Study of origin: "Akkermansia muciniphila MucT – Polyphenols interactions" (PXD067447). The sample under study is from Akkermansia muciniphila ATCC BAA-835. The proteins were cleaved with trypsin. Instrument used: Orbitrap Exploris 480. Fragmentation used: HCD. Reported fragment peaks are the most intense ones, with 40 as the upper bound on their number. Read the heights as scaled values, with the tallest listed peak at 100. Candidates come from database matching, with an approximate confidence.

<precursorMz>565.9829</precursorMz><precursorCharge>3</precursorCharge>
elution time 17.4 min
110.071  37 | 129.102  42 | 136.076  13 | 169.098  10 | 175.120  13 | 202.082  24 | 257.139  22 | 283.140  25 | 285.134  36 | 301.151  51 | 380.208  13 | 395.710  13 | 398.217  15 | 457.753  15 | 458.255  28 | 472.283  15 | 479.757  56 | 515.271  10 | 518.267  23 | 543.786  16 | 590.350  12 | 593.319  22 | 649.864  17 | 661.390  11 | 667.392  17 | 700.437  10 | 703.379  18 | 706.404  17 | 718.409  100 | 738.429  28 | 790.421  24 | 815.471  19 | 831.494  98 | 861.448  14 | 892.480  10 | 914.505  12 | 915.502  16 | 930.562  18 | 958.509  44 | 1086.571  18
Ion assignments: 175.120 -> y1, 518.267 -> y5, 703.379 -> y7, 790.421 -> y8, 395.710 -> y8^2, 861.448 -> y9, 958.509 -> y10, 479.757 -> y10^2, 515.271 -> y11^2, 1086.571 -> y12, 543.786 -> y12^2, 593.319 -> y13^2, 649.864 -> y14^2, 706.404 -> y15^2, 285.134 -> b2, 398.217 -> b3, 667.392 -> b6, 738.429 -> b7, 380.208 -> b3-18, 257.139 -> a2, 169.098 -> int. AP, 110.071 -> imm H
Best candidate: HFILVGAPASGKGTQGR
Estimated probability: 0.99
Mods: none | Molecular formula: C75H122N24O21 | Theoretical neutral mass: 1694.9216 Da | Bonds covered: 11 of 16 | From protein: Adenylate kinase (adk, B2UQN1) | Location: 6-22 | Observed mass: 1694.927 Da
Further peaks fit a co-eluting peptide: NSVIGAGSVVTK/2 at m/z 566.32, with 202.082 -> b2, 301.151 -> b3, 590.350 -> y6, 661.390 -> y7, 718.409 -> y8, 831.494 -> y9, 930.562 -> y10